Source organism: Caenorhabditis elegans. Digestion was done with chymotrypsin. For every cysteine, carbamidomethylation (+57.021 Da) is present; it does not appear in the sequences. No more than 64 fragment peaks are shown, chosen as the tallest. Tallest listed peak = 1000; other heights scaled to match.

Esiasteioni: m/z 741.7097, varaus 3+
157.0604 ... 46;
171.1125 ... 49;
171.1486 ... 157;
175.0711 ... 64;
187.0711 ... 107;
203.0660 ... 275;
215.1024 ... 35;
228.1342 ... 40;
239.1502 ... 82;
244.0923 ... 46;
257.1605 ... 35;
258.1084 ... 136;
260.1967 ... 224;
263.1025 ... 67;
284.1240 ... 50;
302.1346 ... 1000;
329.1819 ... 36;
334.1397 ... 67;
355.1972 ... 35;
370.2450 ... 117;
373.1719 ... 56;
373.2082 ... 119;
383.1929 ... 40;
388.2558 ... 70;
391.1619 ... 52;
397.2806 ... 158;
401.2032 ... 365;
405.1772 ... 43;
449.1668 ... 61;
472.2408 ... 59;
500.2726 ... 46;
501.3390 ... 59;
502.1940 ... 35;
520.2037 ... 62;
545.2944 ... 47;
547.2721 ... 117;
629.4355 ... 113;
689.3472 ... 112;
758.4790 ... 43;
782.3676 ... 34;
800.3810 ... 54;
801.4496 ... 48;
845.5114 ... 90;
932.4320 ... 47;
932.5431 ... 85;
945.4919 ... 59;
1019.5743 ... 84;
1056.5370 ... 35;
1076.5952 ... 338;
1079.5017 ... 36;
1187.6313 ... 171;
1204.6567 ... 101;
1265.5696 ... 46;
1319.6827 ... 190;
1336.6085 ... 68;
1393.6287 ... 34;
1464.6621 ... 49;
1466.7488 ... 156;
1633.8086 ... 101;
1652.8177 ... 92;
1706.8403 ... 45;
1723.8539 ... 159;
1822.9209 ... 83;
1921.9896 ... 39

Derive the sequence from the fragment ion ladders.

For precursor m/z 741.7097 and charge 3+: neutral mass 2222.107 Da.

Starting from water plus a proton (19.018), the y series reads from the C-terminus:
y2 260.1967: +241.1789 = a gap (could be K + L/I, in either order)
y3 388.2558: +128.0591 = Q
y4 501.3390: +113.0832 = L/I
y5 629.4355: +128.0965 = K
y6 758.4790: +129.0435 = E
y7 845.5114: +87.0324 = S
y8 932.5431: +87.0317 = S
y9 1019.5743: +87.0312 = S
y10 1076.5952: +57.0209 = G
y11 1204.6567: +128.0615 = Q
y12 1319.6827: +115.0260 = D
y13 1466.7488: +147.0661 = F
y 1652.8177: +186.0689 = a gap (could be W, or A + D, or E + G, in either order)
y 1723.8539: +71.0362 = A
y 1822.9209: +99.0670 = V
y 1921.9896: +99.0687 = V
From the last y ion to the whole peptide (MH+): 301.12 = a gap (could be D + W, in either order)

b series, read from the N-terminus, beginning at a proton (1.007):
b2 203.0660: +202.0587 = a gap (could be A + M, or D + S, in either order)
b3 302.1346: +99.0686 = V
b4 401.2032: +99.0686 = V
b5 500.2726: +99.0694 = V

Combined: [202.0587 Da]VVVA[186.0689 Da]FDQGSSSEKLQ[241.1789 Da]. These steps give only the mass of each gap. L stands for leucine or isoleucine, which have the same mass.

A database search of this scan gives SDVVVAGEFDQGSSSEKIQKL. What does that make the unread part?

202.0587: SD, 202.059 by calculation
186.0689: GE, 186.064 by calculation
241.1789: KL, 241.179 by calculation
Peptide mass: 2222.107 Da (calculated).

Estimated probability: 99%
Peak annotations: b3 (302.13), b4 (401.20), y10 (1076.60), b2 (203.07), y2 (260.20), y12 (1319.68), y11-NH3 (1187.63), y16 (1723.85), y13 (1466.75), internal AGE (258.11), a4 (373.21), y3-H2O (370.25), y5 (629.44), internal GE (187.07), y11 (1204.66), y15 (1652.82), y7 (845.51), y8 (932.54), y9 (1019.57), y17 (1822.92), y3 (388.26), internal FD (263.10), internal GEF (334.14), a2 (175.07), internal EFDQ (520.20), internal GEFD (449.17), y4 (501.34), internal FDQ (391.16), b3-H2O (284.12), internal VA (171.11), internal DQ (244.09), b5 (500.27), y16-NH3 (1706.84), internal AGEF (405.18), y6 (758.48), b4-H2O (383.19), internal VAG (228.13), y18 (1921.99), internal DV (215.10), internal QK (257.16)